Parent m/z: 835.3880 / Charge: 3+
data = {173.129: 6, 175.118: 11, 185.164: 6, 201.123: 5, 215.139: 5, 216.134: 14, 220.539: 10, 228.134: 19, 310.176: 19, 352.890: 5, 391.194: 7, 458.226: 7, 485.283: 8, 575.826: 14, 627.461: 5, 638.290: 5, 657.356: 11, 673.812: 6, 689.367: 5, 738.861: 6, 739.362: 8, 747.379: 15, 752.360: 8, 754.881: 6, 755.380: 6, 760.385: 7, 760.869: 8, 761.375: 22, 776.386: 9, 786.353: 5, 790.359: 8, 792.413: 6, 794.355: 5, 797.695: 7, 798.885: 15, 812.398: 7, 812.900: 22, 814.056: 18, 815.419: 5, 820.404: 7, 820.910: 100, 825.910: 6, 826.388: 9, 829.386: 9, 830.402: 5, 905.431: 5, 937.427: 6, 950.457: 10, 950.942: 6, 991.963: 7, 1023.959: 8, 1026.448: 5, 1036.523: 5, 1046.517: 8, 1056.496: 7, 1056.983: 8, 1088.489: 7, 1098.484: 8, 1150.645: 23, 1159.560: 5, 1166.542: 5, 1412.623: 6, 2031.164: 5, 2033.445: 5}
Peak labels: y2+ 310.176, b4+ 458.226, y12++ 754.881, y12++ isotope 755.380, y13++ 812.398, precursor-CH4SO+++ 814.056, precursor-H2O+++ 829.386, y15++ 950.457, y16++ 1023.959, y17-CH4SO++ 1056.496, y17++ 1088.489
Suggested sequence: (ac)-ASKEM(ox)FEDTVEERVINEEYK
Confidence: fairly high, 90%
Lower-ranked matches: nothing close
PTMs: acetylation on the N-terminus and oxidation on M5 | Elemental formula: C107H166N26O41S | Share of listed intensity explained: 16% | Cleavages seen: 6 of 19 | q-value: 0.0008 | Protein match: Histone-binding protein RBBP7 (RBBP7, Q16576) | Protein positions: 2-21 | Residues the ladder does not order: A1-K3, F6-E7, T9-E18, Y19-K20

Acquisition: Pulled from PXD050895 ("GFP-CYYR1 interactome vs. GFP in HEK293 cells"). Organism: Homo sapiens. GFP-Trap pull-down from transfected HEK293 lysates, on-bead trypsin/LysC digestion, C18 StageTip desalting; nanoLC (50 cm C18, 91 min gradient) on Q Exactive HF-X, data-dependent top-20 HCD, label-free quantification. The sample was digested using trypsin. Fragmentation: HCD; instrument: Q Exactive HF-X.